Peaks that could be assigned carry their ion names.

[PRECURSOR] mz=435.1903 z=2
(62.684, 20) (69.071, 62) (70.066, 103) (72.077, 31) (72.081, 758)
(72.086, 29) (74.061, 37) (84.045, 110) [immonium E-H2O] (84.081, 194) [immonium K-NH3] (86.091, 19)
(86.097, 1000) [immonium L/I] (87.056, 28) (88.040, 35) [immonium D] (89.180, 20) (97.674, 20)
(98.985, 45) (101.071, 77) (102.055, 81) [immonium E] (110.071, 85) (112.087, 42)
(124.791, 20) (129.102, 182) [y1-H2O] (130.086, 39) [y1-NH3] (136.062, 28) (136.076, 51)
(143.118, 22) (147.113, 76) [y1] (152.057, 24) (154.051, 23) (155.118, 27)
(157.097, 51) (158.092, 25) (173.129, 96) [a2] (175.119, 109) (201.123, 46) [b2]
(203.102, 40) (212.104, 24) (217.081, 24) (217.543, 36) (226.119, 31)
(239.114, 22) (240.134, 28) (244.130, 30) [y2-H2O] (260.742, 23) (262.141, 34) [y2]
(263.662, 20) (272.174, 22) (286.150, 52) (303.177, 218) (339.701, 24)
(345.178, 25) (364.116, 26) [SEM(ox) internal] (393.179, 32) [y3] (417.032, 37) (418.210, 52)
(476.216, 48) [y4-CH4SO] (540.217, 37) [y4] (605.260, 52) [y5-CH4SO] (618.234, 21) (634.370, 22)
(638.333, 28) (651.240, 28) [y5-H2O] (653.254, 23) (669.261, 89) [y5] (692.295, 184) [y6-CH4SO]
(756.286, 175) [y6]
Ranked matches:
1. ISEM(ox)MDK: fairly confident, 90%
2. ISEMM(ox)DK: doubtful, 5%
Elemental formula: C34H60N8O14S2
Matched intensity: 51%
Bonds covered: 6 of 6
From protein: Small ribosomal subunit protein bS1 (PBR_2594, D8DYU9)
Position in protein: 479-485

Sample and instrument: Sample source (organism): Segatella baroniae B14. Recorded for this sample: strain: B14; material: cells; medium: M2-B. The sample was digested using trypsin. The instrument in this experiment was Q Exactive HF; ions were fragmented by HCD.